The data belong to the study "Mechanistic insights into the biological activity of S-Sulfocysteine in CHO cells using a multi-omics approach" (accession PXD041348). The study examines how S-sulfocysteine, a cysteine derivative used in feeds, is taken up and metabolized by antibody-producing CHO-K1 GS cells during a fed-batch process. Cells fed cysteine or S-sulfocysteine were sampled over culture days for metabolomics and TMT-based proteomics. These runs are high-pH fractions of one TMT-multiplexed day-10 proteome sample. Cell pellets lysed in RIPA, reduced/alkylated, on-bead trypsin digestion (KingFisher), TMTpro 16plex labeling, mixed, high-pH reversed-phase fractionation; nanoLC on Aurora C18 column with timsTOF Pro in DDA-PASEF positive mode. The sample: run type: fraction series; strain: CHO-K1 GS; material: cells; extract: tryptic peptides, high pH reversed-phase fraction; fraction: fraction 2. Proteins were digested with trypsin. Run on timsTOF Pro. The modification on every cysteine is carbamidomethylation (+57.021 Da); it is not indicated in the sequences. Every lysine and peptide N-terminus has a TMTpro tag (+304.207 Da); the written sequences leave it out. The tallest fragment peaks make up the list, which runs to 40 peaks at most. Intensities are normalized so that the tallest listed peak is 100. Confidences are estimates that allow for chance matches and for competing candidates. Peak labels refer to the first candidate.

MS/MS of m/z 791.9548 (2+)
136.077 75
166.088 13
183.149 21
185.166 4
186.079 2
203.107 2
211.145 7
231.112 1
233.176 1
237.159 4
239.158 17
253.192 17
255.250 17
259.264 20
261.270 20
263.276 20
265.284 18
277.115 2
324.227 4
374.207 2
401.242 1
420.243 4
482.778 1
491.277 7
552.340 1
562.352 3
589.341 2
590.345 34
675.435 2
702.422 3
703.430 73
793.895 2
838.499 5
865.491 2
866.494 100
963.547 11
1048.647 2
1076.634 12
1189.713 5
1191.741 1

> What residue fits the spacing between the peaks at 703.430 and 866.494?
Subtraction gives 163.064, which matches the residue mass of tyrosine (Y) (163.063).

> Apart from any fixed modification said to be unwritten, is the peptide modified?
Negative.

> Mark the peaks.
166.088	y1
420.243	b1
491.277	b2
590.345	b3
703.430	b4
866.494	b5
963.547	b6
1076.634	b7
1189.713	b8
277.115	y2-H2O
562.352	a3
675.435	a4
838.499	a5
183.149	internal PI-CO
211.145	internal PI
324.227	internal PIL
374.207	internal IYP
552.340	internal PILVE
136.077	imm(Y)

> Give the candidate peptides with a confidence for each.
DAVIYPILVEF
Conf.: confident

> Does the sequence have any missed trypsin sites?
No missed sites.

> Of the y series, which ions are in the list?
y1.

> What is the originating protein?
Hypoxia up-regulated protein 1 (HYOU1, Q60432), residues 439 to 449; it is shared, with other genes numbering 2.